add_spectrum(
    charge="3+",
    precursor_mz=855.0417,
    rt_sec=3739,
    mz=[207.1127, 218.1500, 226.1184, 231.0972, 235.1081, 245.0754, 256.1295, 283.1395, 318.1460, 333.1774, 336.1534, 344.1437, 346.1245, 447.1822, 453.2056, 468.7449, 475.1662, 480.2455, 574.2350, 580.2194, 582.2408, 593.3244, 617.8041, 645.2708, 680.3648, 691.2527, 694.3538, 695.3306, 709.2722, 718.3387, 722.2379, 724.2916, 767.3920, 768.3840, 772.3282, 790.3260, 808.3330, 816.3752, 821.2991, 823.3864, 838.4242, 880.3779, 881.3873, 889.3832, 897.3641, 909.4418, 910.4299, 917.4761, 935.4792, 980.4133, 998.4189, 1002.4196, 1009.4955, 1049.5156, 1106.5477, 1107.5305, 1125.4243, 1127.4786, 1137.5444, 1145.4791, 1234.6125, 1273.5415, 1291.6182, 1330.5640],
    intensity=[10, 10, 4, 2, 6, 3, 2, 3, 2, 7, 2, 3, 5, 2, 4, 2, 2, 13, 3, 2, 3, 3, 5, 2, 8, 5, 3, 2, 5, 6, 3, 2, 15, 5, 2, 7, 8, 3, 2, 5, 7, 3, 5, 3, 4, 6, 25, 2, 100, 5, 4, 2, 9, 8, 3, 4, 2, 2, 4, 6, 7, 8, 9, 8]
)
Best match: AYTEDEVVSSDM[Oxidation]NGNPASSIFDAK
Conf.: 0.99
Close rivals: none in contention
Precursor mass error: -1.4 ppm | Protein match: Glyceraldehyde-3-phosphate dehydrogenase (GPD, Q8WZN0) | Precursor neutral mass: 2562.103 Da | Specificity: one end was not made by the enzyme
Peak assignments:
m/z 935.48: y9
m/z 767.39: y7
m/z 480.25: y4
m/z 207.11: a2
m/z 218.15: y2
m/z 808.33: b7
m/z 680.36: y6
m/z 1049.52: y10
m/z 838.42: y8
m/z 333.18: y3
m/z 790.33: b7-H2O
m/z 235.11: b2
m/z 709.27: b6
m/z 346.12: TED internal
m/z 691.25: b6-H2O
m/z 593.32: y5
m/z 889.38: b8-H2O
m/z 283.14: NPA internal
m/z 245.08: ED internal
m/z 344.14: DEV internal
m/z 1106.55: y11
m/z 318.15: b3-H2O
m/z 917.48: y9-H2O
m/z 475.17: TEDE internal
m/z 447.18: b4-H2O
m/z 256.13: PAS internal
m/z 336.15: b3
m/z 580.22: b5
m/z 231.10: TE internal

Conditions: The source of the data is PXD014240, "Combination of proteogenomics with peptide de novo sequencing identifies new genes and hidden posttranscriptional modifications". Organism of origin: Sordaria macrospora. Conditions of this sample: strain: R19027 (wild type); genotype: wild type; genome: PRJNA391581; material: mycelium; time: 7 days; medium: BMM liquid medium; method: trypsin digestion, pH 8. Protein cleavage by trypsin.